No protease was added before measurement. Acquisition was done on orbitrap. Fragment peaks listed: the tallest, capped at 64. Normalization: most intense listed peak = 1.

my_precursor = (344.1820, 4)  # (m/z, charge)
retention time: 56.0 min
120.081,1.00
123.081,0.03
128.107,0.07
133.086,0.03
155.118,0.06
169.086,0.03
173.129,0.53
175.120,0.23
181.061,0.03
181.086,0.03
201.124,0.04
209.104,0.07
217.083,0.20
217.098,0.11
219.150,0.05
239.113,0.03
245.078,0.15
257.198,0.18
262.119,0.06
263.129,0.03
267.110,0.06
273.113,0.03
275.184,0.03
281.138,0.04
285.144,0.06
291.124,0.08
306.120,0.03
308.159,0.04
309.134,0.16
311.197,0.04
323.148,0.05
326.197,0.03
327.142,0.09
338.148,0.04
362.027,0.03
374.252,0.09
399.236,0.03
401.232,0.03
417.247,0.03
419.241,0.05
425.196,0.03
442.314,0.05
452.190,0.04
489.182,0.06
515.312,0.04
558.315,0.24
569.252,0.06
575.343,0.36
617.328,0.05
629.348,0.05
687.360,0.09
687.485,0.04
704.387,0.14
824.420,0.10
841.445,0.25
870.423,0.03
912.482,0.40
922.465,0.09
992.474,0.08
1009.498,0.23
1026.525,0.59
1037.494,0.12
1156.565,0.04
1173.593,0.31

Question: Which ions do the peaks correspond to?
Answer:
immonium F 120.081
y8 1026.525
a2 173.129
y7 912.482
y4 575.343
y9 1173.593
y6 841.445
y4-NH3 558.315
y1 175.120
y8-NH3 1009.498
y5 704.387
y6-NH3 824.420
y5-NH3 687.360
internal AH 209.104
internal HE 267.110
internal FN 262.119
internal NAH 323.148
b2 201.124
y9-NH3 1156.565
internal AHE 338.148
internal NAHE 452.190
internal PFR 401.232
internal HE-CO 239.113

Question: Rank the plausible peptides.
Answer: TVFNAHEPFRR
Conf.: 99%

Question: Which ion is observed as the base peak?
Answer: m/z 120.081: immonium F, the immonium ion of phenylalanine.

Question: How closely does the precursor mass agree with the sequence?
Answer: Since the calculated m/z is 344.1823, the error works out to -0.8 ppm.

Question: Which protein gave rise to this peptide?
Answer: E3 ubiquitin-protein ligase RNF5 (RNF5, Q99942), residues 136 to 146.